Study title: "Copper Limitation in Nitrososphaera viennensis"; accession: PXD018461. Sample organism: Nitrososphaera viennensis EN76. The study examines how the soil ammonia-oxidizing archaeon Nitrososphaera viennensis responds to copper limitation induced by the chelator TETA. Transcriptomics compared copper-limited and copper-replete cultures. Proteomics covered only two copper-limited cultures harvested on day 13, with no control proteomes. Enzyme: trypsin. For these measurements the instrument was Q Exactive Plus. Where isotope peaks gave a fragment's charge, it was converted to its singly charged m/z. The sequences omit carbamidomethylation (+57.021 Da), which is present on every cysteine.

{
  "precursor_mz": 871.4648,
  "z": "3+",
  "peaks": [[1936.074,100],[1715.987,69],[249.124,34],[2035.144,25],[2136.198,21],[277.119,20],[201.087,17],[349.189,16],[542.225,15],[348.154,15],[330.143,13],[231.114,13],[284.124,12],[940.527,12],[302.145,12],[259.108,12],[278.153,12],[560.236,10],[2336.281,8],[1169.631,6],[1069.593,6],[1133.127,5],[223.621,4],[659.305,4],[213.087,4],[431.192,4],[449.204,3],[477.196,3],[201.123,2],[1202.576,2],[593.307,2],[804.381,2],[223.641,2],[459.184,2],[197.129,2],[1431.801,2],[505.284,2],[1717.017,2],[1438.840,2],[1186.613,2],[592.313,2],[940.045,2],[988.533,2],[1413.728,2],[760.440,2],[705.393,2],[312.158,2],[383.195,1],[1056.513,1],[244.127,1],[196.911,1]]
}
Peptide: EFAETVGYPVLVRPSYVLSGVAMK
Posterior probability: 0.99
PTMs: none
Formula: C121H190N28O34S
Theoretical neutral mass: 2611.3720 Da
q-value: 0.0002
Organism: Nitrososphaera viennensis
Order taken from the database: E1-F2, P9-V10, L11-V17, G20-V21, M23-K24
What each peak is: {"y2": 278.153, "y3": 349.189, "y5": 505.284, "y6": 592.313, "y7": 705.393, "y14²⁺": 760.440, "y16": 1715.987, "y17²⁺": 940.045, "y18": 1936.074, "y19": 2035.144, "y20": 2136.198, "y21²⁺": 1133.127, "y22": 2336.281, "b2": 277.119, "b3": 348.154, "b4": 477.196, "b2-H2O": 259.108, "b3-H2O": 330.143, "b4-H2O": 459.184, "b5-H2O": 560.236, "b6-H2O": 659.305, "a2": 249.124, "a4": 449.204, "internal PV": 197.129, "internal AE": 201.087, "internal TV": 201.123, "internal SGV": 244.127}